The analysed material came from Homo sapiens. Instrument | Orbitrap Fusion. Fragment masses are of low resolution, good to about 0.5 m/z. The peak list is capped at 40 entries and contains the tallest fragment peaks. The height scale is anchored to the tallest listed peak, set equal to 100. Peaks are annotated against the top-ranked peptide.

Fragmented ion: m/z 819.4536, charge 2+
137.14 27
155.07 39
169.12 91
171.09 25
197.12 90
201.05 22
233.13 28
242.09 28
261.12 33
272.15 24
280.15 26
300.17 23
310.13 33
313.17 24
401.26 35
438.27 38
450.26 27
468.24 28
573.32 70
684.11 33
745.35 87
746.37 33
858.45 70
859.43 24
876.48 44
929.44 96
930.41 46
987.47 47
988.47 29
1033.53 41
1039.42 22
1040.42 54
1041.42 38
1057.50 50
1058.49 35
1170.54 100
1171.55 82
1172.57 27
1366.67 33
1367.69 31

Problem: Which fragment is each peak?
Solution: y1+ +K[Label:13C(6)15N(2)] = 155.07, y3+ +FV = 401.26, y5+ +GD = 573.32, y7+ +GD = 745.35, y8+ +L = 858.45, y9+ +A = 929.44, y10+ +Q = 1057.50, y11+ +L = 1170.54, y13+ +PV = 1366.67, y13++ = 684.11, b2+ +LG = 171.09, b3+ +T = 272.15, b5+ +PV = 468.24, y1-H2O+ = 137.14, y10-H2O+ = 1039.42, b5-H2O+ = 450.26, b9-NH3+ = 876.48, y7+ iso1 = 746.37, y8+ iso1 = 859.43, y9+ iso1 = 930.41, y10+ iso1 = 1058.49, y11+ iso1 = 1171.55, y13+ iso1 = 1367.69

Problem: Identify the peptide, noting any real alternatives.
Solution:
1) LGTPVLQALGDGDFVK[Label:13C(6)15N(2)]	very strong, 99%

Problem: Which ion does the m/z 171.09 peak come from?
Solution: The ion b2+ accounts for m/z 171.09: the first 2 residues (LG), charge 1+.

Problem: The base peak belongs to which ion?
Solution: The peak at m/z 1170.54 belongs to y11+, i.e. the last 11 residues (LQALGDGDFVK), charge 1+.

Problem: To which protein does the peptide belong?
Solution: Phosphoenolpyruvate carboxykinase [GTP], mitochondrial (PCK2, Q16822), residues 194 to 209.

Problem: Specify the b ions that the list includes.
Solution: b2, b3 and b5.